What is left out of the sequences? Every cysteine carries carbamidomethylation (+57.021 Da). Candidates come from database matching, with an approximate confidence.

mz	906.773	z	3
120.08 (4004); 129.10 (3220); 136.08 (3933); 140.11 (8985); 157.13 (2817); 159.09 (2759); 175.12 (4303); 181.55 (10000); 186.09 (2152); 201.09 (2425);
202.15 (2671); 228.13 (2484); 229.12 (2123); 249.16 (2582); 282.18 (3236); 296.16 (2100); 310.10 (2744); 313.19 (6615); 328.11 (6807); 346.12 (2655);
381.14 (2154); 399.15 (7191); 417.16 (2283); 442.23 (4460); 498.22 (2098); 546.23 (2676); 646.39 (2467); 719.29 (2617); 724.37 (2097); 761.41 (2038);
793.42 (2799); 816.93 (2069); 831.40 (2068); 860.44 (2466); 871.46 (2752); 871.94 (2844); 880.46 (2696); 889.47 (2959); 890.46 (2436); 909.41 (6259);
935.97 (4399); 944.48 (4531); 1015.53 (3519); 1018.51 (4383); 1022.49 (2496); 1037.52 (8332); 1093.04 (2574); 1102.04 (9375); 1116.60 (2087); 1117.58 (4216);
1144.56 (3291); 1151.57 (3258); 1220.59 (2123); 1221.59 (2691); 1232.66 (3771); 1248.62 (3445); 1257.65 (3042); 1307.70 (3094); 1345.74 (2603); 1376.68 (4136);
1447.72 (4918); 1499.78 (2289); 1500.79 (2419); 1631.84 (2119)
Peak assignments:
- 175.12: y1 +R
- 646.39: y5
- 761.41: y6 +D
- 890.46: y7 +E
- 1018.51: y8 +Q
- 1117.58: y9 +V
- 1248.62: y10 +M
- 1376.68: y11 +Q
- 1447.72: y12 +A
- 724.37: y12²⁺
- 1631.84: y13 +K(prop)
- 880.46: y14²⁺ +Q
- 944.48: y15²⁺ +Q
- 1037.52: y16²⁺ +W
- 1102.04: y17²⁺ +E
- 1151.57: y18²⁺ +V
- 346.12: b3 +ESE
- 417.16: b4 +A
- 871.46: y14-H2O²⁺
- 871.94: y14-NH3²⁺
- 935.97: y15-NH3²⁺
- 1093.04: y17-H2O²⁺
- 328.11: b3-H2O
- 399.15: b4-H2O
- 498.22: b5-H2O
- 201.09: internal EA
- 228.13: internal VQ
- 229.12: internal VE
- 313.19: internal QK(prop)
- 159.09: immonium W
Candidate: ESEAVEWQQK(prop)AQMVQEDLEKTR
Posterior probability: 0.90
Molecular formula: C115H184N32O42S
Theoretical neutral mass: 2717.2967 Da
Matched intensity: 51%
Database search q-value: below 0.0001
From protein: Moesin (MSN, P26038)
Location: 439-460
Residues whose order the peaks leave open: E1-E3, L18-T21

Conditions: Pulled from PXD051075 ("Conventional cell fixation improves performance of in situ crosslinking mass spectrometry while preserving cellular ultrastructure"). The study covers Escherichia coli and Homo sapiens. The study tests whether pre-fixing cells with 4% formaldehyde, optionally followed by Triton X-100 permeabilization, preserves cell structure and improves in situ protein labeling and crosslinking for crosslinking mass spectrometry. These runs are monovalent NHS-ester labeling experiments in A549 lung carcinoma cells, comparing live cells with formaldehyde-fixed and fixed plus permeabilized cells, to measure the percent of the proteome labeled. Experimental condition: strain: A549; material: cells; treatment: 4% formaldehyde fixation; dose: 1 mM labeling reagent; time: 30 min labeling; medium: Ham's F-12K with 10% FBS. The digest was prepared with trypsin. Which instrument and fragmentation? Orbitrap Eclipse and HCD.